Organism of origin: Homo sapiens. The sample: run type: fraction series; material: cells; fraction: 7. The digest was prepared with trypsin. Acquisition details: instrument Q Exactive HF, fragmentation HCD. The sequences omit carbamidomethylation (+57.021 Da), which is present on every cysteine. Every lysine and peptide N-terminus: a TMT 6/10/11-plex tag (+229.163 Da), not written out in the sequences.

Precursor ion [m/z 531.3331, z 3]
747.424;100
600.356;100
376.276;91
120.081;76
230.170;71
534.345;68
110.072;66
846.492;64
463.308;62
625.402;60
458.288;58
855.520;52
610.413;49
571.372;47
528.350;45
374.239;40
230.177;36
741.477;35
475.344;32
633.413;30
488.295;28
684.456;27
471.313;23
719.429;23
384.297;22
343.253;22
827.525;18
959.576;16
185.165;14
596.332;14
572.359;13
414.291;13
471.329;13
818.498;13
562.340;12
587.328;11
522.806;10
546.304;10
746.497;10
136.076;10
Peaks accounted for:
ion	m/z
imm. F	120.081
tag ion	230.170
b1	343.253
y1	376.276
y2	463.308
b2	471.313
y3	534.345
a3	572.359
b3	600.356
y4	633.413
a4	719.429
y5	746.497
b4	747.424
a5	818.498
b5	846.492
b6	959.576
Sequence: LQEFVLVASK
Conf.: 0.99
Close rivals: none
Modified residues: only the fixed ones | Formula: C69[13C]8H128N14[15N]2O19 | Monoisotopic mass: 1590.9751 Da | Share of listed intensity explained: 52% | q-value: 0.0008 | Protein match: Ubiquitin carboxyl-terminal hydrolase 19 (USP19, O94966) | Observed mass: 1590.977 Da | Residues the ladder does not order: none